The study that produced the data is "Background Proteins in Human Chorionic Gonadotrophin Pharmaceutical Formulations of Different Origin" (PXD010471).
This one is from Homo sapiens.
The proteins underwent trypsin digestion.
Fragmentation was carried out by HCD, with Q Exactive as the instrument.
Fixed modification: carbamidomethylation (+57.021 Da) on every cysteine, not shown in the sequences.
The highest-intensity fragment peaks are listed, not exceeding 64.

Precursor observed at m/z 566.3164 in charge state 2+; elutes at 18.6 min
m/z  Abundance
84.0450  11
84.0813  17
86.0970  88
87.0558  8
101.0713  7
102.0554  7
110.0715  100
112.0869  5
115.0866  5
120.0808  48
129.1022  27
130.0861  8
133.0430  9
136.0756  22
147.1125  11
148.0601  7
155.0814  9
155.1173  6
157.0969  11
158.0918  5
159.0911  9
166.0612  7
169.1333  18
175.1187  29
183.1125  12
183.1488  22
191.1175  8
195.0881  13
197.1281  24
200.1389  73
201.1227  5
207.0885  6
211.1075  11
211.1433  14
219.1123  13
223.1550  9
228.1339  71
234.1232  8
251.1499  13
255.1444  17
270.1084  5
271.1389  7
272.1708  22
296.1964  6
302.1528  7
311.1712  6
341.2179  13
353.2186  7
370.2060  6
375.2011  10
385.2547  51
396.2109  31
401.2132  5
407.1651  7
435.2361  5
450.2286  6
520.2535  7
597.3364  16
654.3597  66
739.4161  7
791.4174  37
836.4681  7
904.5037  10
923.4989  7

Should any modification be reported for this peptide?
None.

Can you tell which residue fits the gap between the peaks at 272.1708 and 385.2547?
A gap of 113.0839 fits leucine or isoleucine (L/I), residue mass 113.0841.

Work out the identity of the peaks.
y1 +R 175.1187
y2 +P 272.1708
y3 +L 385.2547
y5 +PD 597.3364
y6 +G 654.3597
y7 +H 791.4174
y7²⁺ 396.2109
y8 +L 904.5037
b2 +NL 228.1339
b3 +L 341.2179
y1-NH3 158.0918
y2-NH3 255.1444
b2-NH3 211.1075
a1 87.0558
a2 200.1389
int GP 155.0814
int LP-CO 183.1488
int HG 195.0881
int LP 211.1433
int LH-CO 223.1550
int LH 251.1499
int GPD 270.1084
int HGPD 407.1651
immonium L/I 86.0970
immonium H 110.0715
immonium R-NH3 112.0869

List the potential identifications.
NLLHGPDLPR - very high, 99%

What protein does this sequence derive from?
Pregnancy-specific beta-1-glycoprotein 11 (PSG11, Q9UQ72), residues 234 to 243; it is shared, with other genes numbering 2.